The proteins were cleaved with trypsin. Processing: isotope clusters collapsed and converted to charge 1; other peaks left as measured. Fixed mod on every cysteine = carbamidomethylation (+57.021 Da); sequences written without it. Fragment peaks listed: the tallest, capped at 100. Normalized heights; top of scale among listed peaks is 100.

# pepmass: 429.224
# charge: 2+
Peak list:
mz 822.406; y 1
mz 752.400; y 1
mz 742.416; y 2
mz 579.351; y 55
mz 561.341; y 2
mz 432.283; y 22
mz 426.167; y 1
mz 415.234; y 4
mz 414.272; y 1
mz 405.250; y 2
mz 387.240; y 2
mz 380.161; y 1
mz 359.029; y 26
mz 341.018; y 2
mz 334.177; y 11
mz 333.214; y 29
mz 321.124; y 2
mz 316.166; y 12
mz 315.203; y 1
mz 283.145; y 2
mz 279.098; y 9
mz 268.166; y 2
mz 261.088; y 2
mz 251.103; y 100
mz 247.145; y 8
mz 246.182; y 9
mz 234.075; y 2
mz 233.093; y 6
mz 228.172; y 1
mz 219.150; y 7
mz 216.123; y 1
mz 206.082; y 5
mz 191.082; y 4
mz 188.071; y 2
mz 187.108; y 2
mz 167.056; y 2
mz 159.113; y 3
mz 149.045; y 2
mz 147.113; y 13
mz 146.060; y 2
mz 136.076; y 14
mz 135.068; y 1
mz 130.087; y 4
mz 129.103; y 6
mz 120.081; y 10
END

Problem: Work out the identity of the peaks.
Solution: 147.113 (y1) | 246.182 (y2) | 333.214 (y3) | 432.283 (y4) | 579.351 (y5) | 742.416 (y6) | 279.098 (b2) | 426.167 (b3) | 129.103 (y1-H2O) | 130.087 (y1-NH3) | 228.172 (y2-H2O) | 315.203 (y3-H2O) | 414.272 (y4-H2O) | 561.341 (y5-H2O) | 261.088 (b2-H2O) | 251.103 (a2) | 159.113 (int. VS-CO) | 187.108 (int. VS) | 219.150 (int. FV-CO) | 247.145 (int. FV) | 316.166 (int. FVS-H2O) | 334.177 (int. FVS) | 120.081 (immonium F) | 136.076 (immonium Y)

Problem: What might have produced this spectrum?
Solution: DYFVSVK (confidence 0.99)